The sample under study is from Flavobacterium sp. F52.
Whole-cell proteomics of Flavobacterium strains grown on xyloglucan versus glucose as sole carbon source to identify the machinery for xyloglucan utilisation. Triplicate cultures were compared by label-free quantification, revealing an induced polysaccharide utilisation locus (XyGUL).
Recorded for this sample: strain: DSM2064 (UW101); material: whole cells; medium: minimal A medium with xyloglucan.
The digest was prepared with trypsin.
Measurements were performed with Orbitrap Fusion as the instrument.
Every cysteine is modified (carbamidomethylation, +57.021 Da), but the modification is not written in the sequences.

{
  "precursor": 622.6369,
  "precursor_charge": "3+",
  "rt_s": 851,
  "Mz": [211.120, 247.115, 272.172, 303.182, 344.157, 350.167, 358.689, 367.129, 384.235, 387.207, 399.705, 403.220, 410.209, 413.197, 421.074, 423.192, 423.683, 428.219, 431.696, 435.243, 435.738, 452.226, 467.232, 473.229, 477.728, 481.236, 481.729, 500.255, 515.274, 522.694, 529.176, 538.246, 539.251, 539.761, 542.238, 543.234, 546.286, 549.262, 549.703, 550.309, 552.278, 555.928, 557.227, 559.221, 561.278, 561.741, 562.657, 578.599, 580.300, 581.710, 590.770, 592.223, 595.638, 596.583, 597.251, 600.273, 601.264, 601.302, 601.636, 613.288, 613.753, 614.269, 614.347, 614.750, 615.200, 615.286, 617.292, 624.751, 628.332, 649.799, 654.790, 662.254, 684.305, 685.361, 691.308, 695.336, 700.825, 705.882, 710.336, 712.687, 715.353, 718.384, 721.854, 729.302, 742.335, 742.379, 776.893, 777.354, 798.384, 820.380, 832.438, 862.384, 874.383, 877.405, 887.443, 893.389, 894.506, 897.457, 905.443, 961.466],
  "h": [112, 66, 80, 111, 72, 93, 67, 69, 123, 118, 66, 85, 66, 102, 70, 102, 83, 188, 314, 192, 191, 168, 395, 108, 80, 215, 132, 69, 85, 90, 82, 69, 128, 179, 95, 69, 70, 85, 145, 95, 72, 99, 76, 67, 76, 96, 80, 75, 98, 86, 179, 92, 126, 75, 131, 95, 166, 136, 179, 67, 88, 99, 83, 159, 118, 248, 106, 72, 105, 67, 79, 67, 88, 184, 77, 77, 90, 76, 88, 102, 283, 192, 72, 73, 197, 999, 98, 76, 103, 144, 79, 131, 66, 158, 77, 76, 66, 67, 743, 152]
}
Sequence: LNRPSM(ox)M(ox)VYGGSIHSGK [0.99]
Mods: oxidation on M6 and oxidation on M7
Calculated monoisotopic mass: 1864.8924 Da
Measured neutral mass: 1864.889 Da
Peak identities:
mz,ion
742.379,y8
905.443,y9
431.696,b7^2
715.353,b6
481.236,b8^2
428.219,y4
685.361,y7
601.636,prec-CH4SO^3 13C
961.466,b8
601.302,prec-CH4SO^3
862.384,b7
384.235,b3
628.332,y6
423.192,b7-NH3^2
550.309,b5-H2O
684.305,y13-H2O^2
654.790,b12-NH3^2
887.443,y9-H2O
649.799,y12^2
897.457,b8-CH4SO
410.209,y4-H2O